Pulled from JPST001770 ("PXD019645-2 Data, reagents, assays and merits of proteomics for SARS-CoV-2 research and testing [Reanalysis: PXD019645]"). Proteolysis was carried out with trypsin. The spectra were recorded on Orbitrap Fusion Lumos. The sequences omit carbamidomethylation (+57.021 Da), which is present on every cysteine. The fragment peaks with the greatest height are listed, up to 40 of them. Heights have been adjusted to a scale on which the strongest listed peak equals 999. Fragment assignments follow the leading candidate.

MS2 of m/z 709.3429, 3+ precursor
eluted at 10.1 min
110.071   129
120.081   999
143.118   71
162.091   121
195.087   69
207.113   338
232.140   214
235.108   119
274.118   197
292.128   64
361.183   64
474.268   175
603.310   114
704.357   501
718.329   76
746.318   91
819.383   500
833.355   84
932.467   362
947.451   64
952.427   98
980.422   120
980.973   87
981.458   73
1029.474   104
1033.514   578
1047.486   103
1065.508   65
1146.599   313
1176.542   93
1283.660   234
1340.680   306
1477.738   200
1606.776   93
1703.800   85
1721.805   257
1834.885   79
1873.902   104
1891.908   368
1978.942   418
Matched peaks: y2 232.14, y3 361.18, y4 474.27, y5 603.31, y6 704.36, y7 819.38, y8 932.47, y9 1033.51, y10 1146.60, y11 1283.66, y12 1340.68, y13 1477.74, y14 1606.78, y15 1721.81, y16 1834.89, y17 1891.91, y18 1978.94, b2 235.11, b3 292.13, b9 980.42, y15-H2O 1703.80, y17-H2O 1873.90, y18-H2O++ 980.97, y18-NH3++ 981.46, b3-H2O 274.12, b11-H2O 1176.54, a2 207.11, a9 952.43, int HG 195.09, imm. H 110.07, imm. F 120.08
Sequence: FSGIDEHGHLTIDTELEGR [confident, 99%]
Mods: none
Chemical formula: C91H140N26O33
Calculated mass: 2125.0076 Da
Precursor error: -0.3 ppm
Intensity explained: 90%
Bond coverage: 17 of 18
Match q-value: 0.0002
Order taken from the database: G18-R19